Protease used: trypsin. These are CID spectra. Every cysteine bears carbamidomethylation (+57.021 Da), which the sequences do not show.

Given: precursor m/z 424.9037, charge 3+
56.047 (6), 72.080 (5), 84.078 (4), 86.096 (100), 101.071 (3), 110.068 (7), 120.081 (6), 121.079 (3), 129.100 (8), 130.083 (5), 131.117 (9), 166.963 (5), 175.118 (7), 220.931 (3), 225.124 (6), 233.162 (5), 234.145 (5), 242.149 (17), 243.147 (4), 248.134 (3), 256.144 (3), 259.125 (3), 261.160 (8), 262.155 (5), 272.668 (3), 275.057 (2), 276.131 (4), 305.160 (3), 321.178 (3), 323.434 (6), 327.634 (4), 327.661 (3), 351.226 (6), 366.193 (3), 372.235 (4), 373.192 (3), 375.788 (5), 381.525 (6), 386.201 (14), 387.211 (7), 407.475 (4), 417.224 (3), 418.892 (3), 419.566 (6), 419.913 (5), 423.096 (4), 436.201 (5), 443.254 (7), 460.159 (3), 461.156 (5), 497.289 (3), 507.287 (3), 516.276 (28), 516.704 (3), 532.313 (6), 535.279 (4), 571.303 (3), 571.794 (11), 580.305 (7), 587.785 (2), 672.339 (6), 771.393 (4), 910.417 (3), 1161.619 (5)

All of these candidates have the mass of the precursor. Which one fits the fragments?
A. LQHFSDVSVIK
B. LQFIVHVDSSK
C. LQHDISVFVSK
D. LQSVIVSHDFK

Choose B, LQFIVHVDSSK.

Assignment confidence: 99%
Peak identities: imm. V = 72.080, imm. L/I = 86.096, imm. Q = 101.071, imm. F = 120.081, y1-H2O = 129.100, b2-NH3 = 225.124, int(FI-CO) = 233.162, y2 = 234.145, b2 = 242.149, int(FI) = 261.160, int(QF) = 276.131, y3 = 321.178, y6-H2O++ = 327.661, y7++ = 386.201, p-H2O+++ = 418.892, y4 = 436.201, y9++ = 516.276, y5 = 535.279, y10-H2O++ = 571.303, y10-NH3++ = 571.794, y10++ = 580.305, y6 = 672.339, y7 = 771.393